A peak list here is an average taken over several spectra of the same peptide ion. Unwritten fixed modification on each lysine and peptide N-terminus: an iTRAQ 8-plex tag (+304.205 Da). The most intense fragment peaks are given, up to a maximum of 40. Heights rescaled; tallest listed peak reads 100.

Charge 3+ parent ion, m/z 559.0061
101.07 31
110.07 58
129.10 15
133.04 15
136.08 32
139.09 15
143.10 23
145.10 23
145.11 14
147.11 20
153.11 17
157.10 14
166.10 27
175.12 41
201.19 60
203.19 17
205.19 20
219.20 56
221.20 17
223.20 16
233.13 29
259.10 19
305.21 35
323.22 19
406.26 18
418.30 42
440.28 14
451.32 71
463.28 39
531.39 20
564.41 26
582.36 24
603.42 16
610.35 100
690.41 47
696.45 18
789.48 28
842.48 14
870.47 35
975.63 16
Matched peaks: 451.32 [y1 +K]; 564.41 [y2 +L]; 406.26 [b1 +T]; 463.28 [b2 +G]; 610.35 [b3 +F]; 870.47 [b5 +PY]; 582.36 [a3]; 842.48 [a5]; 101.07 [imm(Q)]; 136.08 [imm(Y)]; 305.21 [tag ion]
Suggested sequence: TGFPYIQLK
How sure: secure, 99%
Mods: only the fixed ones
Chemical formula: C66[13C]14H127N17[15N]2O19
Protein match: Riboflavin biosynthesis protein RibD (ribD, P25539)
Order taken from the database: P4-Y5, I6-Q7

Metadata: The analysed material came from Escherichia coli. The data were collected using HCD fragmentation.